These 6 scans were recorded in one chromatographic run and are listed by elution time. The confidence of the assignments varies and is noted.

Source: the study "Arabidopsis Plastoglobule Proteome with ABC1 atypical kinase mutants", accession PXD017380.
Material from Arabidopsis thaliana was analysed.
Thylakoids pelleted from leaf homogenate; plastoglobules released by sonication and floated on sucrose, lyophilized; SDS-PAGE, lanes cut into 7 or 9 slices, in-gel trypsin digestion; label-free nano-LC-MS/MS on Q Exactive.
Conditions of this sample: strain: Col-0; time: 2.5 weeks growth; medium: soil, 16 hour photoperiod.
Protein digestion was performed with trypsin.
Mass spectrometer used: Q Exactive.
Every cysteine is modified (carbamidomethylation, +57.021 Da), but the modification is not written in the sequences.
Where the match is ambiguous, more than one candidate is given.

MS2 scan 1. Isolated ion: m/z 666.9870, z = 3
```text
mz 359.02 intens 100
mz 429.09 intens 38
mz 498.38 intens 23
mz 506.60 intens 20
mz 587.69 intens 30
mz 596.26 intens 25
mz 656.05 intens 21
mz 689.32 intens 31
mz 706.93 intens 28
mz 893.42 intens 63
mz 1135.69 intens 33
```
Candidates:
- RGHGHFQASAGFGFEEHK (30%)
Labelled peaks: 893.42 [y7+], 689.32 [y5+]

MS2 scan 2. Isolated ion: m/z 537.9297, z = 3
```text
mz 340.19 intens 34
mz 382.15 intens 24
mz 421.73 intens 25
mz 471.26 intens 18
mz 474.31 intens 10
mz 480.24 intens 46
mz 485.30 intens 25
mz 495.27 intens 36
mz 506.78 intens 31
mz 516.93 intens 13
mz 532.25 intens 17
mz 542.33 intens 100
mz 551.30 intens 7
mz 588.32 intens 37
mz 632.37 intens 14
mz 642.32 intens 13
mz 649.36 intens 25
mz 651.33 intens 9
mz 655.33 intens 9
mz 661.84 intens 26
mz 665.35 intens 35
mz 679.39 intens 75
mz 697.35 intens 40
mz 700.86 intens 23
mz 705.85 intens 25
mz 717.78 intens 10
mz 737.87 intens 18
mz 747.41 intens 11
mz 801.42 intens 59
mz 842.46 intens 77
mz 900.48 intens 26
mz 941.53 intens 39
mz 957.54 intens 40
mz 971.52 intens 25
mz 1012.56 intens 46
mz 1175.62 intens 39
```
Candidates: unassigned

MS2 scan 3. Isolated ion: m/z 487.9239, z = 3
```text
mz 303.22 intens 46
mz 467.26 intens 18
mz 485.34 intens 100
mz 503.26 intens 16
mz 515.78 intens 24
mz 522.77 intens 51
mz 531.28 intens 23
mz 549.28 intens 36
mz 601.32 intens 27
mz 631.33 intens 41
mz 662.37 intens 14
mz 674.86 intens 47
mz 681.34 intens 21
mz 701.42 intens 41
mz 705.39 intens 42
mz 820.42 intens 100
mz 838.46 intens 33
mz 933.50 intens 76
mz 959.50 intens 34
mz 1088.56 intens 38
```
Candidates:
- IM(+15.99)LEEETDPLKK (90%)
Labelled peaks: 485.34 [y4+], 701.42 [y6+], 1088.56 [y9+], 959.50 [y8+], 601.32 [y10++], 503.26 [b4+]

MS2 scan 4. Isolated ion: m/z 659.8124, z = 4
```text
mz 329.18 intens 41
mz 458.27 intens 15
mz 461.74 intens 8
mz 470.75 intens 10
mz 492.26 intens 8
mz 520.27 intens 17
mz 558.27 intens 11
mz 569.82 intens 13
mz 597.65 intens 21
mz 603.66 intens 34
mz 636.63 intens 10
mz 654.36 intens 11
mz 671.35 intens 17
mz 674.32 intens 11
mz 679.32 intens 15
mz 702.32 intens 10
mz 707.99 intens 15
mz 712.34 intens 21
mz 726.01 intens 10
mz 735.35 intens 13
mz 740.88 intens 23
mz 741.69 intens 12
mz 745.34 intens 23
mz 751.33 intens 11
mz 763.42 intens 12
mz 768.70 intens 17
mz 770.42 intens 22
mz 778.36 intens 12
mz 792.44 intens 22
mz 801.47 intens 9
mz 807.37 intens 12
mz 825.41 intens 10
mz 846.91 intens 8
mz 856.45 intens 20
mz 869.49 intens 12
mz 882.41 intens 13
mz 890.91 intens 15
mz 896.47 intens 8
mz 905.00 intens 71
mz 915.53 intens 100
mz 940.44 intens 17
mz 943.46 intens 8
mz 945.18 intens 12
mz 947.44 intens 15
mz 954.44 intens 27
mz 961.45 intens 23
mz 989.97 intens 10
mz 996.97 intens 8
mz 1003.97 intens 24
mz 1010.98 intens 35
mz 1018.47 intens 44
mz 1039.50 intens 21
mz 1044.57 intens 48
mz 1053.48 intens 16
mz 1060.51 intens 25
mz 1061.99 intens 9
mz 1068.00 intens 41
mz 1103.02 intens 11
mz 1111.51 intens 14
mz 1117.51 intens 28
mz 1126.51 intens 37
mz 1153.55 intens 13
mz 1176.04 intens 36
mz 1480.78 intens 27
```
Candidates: not identified

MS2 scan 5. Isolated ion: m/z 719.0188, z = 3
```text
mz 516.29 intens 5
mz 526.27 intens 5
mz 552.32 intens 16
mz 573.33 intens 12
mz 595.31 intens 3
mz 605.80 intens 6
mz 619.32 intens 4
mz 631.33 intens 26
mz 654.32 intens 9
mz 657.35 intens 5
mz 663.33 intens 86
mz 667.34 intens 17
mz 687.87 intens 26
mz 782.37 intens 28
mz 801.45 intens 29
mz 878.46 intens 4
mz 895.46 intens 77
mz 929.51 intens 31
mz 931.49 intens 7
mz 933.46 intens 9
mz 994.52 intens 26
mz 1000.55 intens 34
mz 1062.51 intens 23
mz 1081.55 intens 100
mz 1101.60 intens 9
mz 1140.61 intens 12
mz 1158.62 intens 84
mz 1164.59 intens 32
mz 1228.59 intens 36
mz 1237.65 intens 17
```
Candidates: unknown
Part of the spectrum fits: LYGTAQDIEGVIR (2+, m/z 717.88): 573.33 [y5+], 801.45 [y7+], 929.51 [y8+], 1000.55 [y9+], 1101.60 [y10+], 1158.62 [y11+]

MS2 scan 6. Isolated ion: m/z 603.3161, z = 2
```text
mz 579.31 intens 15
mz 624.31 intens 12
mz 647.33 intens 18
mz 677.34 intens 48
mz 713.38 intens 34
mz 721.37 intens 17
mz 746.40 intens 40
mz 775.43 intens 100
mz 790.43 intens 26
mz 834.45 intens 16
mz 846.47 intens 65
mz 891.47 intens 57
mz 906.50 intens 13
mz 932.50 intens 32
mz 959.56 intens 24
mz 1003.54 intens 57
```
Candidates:
- DMIAPVVDAFK (90%)
Labelled peaks: 775.43 [y7+], 846.47 [y8+], 959.56 [y9+], 579.31 [y5+]